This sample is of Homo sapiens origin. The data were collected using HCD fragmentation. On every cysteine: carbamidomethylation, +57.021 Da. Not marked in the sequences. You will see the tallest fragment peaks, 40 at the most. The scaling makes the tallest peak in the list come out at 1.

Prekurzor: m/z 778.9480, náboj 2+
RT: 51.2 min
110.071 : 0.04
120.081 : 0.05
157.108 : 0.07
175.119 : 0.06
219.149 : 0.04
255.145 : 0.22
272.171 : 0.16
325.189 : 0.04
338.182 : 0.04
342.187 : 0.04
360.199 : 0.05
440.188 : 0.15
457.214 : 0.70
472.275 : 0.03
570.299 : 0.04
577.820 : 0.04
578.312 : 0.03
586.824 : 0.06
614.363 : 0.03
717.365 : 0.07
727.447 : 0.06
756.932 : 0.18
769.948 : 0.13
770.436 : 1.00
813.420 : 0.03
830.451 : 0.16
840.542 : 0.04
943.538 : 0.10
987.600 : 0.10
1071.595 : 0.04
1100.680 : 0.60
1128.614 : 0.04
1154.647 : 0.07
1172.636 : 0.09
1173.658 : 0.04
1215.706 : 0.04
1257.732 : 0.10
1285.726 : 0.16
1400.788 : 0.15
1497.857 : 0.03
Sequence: RGQDIFIIQTIPR
Assignment confidence: 0.99
PTMs: none
Elemental formula: C70H117N21O19
Monoisotopic mass: 1555.8835 Da
Matched intensity: 88%
Cleavages seen: 11 of 12
Organism: Homo sapiens
Fragment ions: 120.081 is immonium F; 157.108 is y(1)-H2O; 175.119 is y(1); 255.145 is y(2)-NH3; 272.171 is y(2); 342.187 is b(3); 440.188 is b(4)-NH3; 457.214 is b(4); 472.275 is b(8)++; 570.299 is b(5); 577.820 is b(10)-H2O++; 578.312 is b(10)-NH3++; 586.824 is b(10)++; 614.363 is y(5); 717.365 is b(6); 727.447 is y(6); 769.948 is precursor-H2O++; 770.436 is precursor-NH3++; 813.420 is b(7)-NH3; 830.451 is b(7); 943.538 is b(8); 987.600 is y(8); 1071.595 is b(9); 1100.680 is y(9); 1172.636 is b(10); 1215.706 is y(10); 1257.732 is a(11); 1285.726 is b(11); 1400.788 is y(12)